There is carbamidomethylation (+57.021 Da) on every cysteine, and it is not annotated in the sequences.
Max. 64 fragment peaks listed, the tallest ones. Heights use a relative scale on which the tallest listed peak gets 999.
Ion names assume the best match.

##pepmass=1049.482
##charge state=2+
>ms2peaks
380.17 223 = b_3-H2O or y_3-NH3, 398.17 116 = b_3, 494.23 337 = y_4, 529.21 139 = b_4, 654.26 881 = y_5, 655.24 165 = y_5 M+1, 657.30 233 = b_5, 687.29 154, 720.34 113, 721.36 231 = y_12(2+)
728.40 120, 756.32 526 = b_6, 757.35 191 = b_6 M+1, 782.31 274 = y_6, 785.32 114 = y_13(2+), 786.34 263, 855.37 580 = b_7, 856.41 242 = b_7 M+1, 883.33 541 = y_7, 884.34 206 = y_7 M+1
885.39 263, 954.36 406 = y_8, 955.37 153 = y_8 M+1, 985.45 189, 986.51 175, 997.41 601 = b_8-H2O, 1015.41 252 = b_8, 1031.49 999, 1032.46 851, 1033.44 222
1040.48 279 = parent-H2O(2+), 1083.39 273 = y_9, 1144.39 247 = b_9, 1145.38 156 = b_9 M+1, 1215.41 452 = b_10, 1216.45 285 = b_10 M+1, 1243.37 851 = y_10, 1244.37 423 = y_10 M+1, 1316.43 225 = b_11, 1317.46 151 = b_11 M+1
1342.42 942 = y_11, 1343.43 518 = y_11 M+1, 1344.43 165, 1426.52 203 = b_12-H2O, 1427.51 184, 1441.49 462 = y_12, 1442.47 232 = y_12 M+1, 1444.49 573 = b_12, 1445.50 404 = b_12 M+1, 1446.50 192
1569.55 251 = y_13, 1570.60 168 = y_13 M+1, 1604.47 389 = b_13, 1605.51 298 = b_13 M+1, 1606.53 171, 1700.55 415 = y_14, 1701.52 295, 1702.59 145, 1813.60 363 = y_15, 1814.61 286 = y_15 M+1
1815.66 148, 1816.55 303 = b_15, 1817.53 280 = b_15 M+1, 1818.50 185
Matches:
1) HFIMQVVCEATQCPDTR[+6.0201] (99%)
Modifications: a heavy SILAC label on R17 | Chemical formula: C81[13C]6H138N26O28S3 | Calculated mass: 2096.9537 Da | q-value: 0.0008 | Protein's organism: Homo sapiens | Observed mass: 2096.949 Da

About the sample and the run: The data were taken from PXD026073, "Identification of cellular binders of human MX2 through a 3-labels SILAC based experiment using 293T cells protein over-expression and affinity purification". The sample analysed here came from Homo sapiens. Recorded for this sample: strain: 293T; material: cell lysate; extract: streptavidin affinity purification. Digested with trypsin. Tandem mass spectra were obtained on LTQ Orbitrap Velos. Fragments were measured at unit resolution, so match them within 0.5 m/z.